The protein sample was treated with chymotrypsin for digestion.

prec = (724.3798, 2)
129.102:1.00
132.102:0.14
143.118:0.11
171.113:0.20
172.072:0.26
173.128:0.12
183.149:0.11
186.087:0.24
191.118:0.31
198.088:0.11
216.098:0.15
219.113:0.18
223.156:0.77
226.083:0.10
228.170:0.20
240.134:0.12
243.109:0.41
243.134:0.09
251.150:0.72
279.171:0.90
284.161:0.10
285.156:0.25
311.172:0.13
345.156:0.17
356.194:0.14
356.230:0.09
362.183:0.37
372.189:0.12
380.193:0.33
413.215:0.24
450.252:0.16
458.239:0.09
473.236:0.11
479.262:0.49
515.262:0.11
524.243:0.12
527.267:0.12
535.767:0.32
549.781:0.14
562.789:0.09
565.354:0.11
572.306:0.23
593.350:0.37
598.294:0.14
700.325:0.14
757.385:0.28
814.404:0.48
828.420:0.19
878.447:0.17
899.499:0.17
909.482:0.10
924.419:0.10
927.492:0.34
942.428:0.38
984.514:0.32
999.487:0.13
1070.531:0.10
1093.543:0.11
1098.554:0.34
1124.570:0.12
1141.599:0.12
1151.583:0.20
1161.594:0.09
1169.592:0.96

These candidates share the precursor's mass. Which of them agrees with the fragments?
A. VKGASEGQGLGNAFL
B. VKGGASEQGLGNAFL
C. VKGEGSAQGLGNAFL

A

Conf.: 99%
Marked peaks:
132.102 → y1
279.171 → y2
228.170 → b2
356.230 → b4
572.306 → b6
757.385 → b8
814.404 → b9
927.492 → b10
984.514 → b11
1098.554 → b12
549.781 → b12 2+
1169.592 → b13
909.482 → b10-H2O
1151.583 → b13-H2O
899.499 → a10
1141.599 → a13
198.088 → int. GAS-H2O
216.098 → int. GAS
243.109 → int. GQG
285.156 → int. LGN
356.194 → int. GQGL